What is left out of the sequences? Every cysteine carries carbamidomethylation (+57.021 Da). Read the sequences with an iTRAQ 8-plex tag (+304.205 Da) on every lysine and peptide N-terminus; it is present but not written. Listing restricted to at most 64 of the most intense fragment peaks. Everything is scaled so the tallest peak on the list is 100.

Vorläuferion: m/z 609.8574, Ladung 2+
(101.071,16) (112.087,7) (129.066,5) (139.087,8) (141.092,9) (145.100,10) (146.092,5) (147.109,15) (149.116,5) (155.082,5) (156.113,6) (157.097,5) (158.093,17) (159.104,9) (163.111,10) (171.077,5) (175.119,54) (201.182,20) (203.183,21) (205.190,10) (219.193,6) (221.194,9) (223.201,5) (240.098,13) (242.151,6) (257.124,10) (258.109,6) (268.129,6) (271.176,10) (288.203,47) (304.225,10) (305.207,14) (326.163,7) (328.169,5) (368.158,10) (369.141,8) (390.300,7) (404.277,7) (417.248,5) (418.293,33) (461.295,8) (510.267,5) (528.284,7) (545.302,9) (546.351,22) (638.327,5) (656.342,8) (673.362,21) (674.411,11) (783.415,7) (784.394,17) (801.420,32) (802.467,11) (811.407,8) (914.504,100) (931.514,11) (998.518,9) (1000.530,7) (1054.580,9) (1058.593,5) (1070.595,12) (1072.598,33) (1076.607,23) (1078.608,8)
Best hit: LQQQELR
Confidence in the match: high
Modifications: only the fixed ones; Theoretical neutral mass: 1217.7035 Da; Precursor mass error: -2.7 ppm; Cleavages seen: 6 of 6; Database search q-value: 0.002; Observed mass: 1217.700 Da
Ion assignments: imm(Q) 101.07 | imm(R-NH3) 112.09 | y1-NH3 158.09 | y1 175.12 | int QE-H2O 240.10 | int QQ 257.12 | int QE 258.11 | y2-NH3 271.18 | y2 288.20 | a1 390.30 | y3 417.25 | b1 418.29 | y4-NH3 528.28 | y4 545.30 | b2 546.35 | y5-NH3 656.34 | y5 673.36 | b3 674.41 | y6-H2O 783.42 | y6-NH3 784.39 | y6 801.42 | b4 802.47 | b5 931.51

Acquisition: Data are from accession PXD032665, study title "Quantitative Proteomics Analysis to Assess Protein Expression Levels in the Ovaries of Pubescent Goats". The sample originates from Capra hircus. Sample conditions: strain: Anhui white goat; material: ovary; itraq mix: prepubertal and pubertal ovaries. Digestion was done with trypsin. For these measurements the instrument was Q Exactive HF.